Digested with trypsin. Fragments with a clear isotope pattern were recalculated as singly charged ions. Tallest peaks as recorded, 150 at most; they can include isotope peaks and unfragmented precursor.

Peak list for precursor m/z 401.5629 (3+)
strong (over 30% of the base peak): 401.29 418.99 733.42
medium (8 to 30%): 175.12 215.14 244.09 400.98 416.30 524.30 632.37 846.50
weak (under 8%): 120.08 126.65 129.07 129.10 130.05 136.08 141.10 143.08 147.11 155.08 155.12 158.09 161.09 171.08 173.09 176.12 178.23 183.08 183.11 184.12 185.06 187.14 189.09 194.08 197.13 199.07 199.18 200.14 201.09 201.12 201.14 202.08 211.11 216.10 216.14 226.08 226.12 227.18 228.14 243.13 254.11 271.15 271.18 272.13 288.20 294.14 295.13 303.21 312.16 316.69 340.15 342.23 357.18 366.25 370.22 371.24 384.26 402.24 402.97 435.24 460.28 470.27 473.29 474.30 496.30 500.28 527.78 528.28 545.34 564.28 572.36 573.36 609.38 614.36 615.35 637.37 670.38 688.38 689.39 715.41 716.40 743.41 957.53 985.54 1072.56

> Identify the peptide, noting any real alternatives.
LNEITSELKR
Confidence: 0.99

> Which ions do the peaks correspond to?
733.42: y6; 175.12: y1; 632.37: y5; 846.50: y7; 244.09: NE internal; 215.14: IT internal; 416.30: y3; 545.34: y4; 216.10: NE-28 internal; 316.69: y5^2+; 197.13: IT-18 internal; 228.14: b2; 957.53: y8-18; 226.08: NE-18 internal; 1072.56: y9-17; 357.18: b3; 200.14: a2; 340.15: b3-17; 303.21: y2; 716.40: y6-17; 211.11: b2-17; 715.41: y6-18; 176.12: y1 M+1; 614.36: y5-18; 201.14: a2 M+1; 158.09: y1-17; 189.09: TS internal; 216.14: IT internal M+1; 243.13: EI internal; 187.14: IT-28 internal; 615.35: y5-17; 161.09: TS-28 internal; 171.08: TS-18 internal

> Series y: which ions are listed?
y1, y2, y3, y4, y5, y6 and y7.